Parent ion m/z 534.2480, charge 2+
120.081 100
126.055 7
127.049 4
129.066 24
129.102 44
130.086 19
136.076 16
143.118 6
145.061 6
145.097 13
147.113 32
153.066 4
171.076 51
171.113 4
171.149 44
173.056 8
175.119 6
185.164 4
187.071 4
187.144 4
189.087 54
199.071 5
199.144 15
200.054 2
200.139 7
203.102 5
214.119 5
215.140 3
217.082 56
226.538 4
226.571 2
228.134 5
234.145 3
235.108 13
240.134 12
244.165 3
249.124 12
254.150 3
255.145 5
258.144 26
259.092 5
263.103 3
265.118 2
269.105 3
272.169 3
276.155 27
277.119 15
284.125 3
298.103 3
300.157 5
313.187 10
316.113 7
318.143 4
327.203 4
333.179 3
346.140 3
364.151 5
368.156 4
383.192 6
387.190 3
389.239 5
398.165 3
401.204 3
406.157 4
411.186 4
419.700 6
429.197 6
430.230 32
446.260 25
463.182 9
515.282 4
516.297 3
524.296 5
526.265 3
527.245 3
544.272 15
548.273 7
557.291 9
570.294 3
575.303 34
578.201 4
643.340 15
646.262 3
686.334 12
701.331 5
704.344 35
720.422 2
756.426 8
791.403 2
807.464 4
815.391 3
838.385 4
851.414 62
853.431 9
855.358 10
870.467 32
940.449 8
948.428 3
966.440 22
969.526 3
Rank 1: TDFEEGIEK
Conf.: confident, 99%
Modifications: none
Formula: C46H70N10O19
Monoisotopic mass: 1066.4819 Da
Error: -0.4 ppm
Bond coverage: 8 of 8
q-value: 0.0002
Protein's organism: Fervidobacterium pennivorans
Neutral mass: 1066.481 Da
Peak assignments: 120.081 -> imm. F; 129.102 -> y1-H2O; 130.086 -> y1-NH3; 143.118 -> int(GI-CO); 147.113 -> y1; 171.113 -> int(GI); 187.071 -> int(EG); 189.087 -> a2; 199.071 -> b2-H2O; 217.082 -> b2; 235.108 -> int(DF-CO); 249.124 -> int(FE-CO); 258.144 -> y2-H2O; 259.092 -> int(EE); 263.103 -> int(DF); 276.155 -> y2; 277.119 -> int(FE); 298.103 -> int(EEG-H2O); 300.157 -> int(EGI); 316.113 -> int(EEG); 346.140 -> b3-H2O; 364.151 -> b3; 389.239 -> y3; 406.157 -> int(FEE); 429.197 -> int(EEGI); 446.260 -> y4; 463.182 -> int(FEEG); 557.291 -> y5-H2O; 575.303 -> y5; 686.334 -> y6-H2O; 704.344 -> y6; 851.414 -> y7; 948.428 -> y8-H2O; 966.440 -> y8

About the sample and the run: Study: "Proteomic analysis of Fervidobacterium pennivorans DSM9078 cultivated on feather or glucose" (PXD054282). Organism(s): Fervidobacterium pennivorans DSM 9078. Sample details: strain: DSM 9078; genome: CP003260. Protease used: trypsin. Which instrument? Orbitrap Exploris 480.